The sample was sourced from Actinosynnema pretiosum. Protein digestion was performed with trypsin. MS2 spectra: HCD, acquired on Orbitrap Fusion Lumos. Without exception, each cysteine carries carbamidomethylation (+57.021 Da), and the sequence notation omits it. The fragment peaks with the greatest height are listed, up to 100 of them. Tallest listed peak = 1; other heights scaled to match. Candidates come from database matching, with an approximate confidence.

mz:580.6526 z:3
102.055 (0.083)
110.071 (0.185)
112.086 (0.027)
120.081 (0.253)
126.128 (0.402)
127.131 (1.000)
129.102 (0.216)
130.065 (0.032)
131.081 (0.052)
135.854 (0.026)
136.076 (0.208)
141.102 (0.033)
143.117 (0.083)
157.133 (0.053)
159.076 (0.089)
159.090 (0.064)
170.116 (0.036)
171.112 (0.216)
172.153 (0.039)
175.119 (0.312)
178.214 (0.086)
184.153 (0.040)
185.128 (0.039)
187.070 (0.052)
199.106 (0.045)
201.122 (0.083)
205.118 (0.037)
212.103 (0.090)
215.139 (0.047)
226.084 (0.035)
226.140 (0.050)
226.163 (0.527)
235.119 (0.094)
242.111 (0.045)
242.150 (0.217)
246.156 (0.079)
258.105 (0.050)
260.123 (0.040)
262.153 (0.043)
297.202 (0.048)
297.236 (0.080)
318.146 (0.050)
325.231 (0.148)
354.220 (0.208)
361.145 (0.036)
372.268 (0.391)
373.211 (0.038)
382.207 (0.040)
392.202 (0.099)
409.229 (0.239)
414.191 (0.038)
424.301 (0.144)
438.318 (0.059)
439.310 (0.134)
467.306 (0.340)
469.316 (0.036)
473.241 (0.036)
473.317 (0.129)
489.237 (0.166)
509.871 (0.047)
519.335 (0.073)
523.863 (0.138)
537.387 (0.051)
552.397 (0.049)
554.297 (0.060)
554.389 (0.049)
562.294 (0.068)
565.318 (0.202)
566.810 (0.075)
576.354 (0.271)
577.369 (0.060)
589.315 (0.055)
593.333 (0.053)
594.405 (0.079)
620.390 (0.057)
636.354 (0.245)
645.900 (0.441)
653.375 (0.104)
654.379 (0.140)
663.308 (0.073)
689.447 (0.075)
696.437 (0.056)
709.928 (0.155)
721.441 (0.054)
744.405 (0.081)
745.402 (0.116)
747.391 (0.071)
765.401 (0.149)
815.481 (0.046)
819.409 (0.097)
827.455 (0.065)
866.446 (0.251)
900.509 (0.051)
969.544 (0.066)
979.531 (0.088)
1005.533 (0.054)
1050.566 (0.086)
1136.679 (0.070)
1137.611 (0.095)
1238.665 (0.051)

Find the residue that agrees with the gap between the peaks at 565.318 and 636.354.
That is a gap of 71.036, so it matches alanine (A) (residue mass 71.037).

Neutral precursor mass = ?
1738.936 Da, where the mass equals 3 times (m/z − 1.00728).

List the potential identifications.
1) LGALFTSALTEAGVPHR (confidence 0.99)

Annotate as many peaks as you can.
102.055	imm(E)
110.071	imm(H)
112.086	imm(R-NH3)
120.081	imm(F)
143.117	a2
171.112	b2
175.119	y1
205.118	y3²⁺
242.111	int TSA-H2O
242.150	b3
258.105	int EAG
260.123	int TSA
392.202	y3-NH3
409.229	y3
565.318	y5
636.354	y6
747.391	y7-H2O
765.401	y7
866.446	y8
979.531	y9
1050.566	y10

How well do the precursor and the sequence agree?
By calculation the m/z is 580.6528, which means an error of -0.4 ppm.

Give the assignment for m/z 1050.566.
The ion y10 accounts for m/z 1050.566: the last 10 residues (ALTEAGVPHR), charge 1+.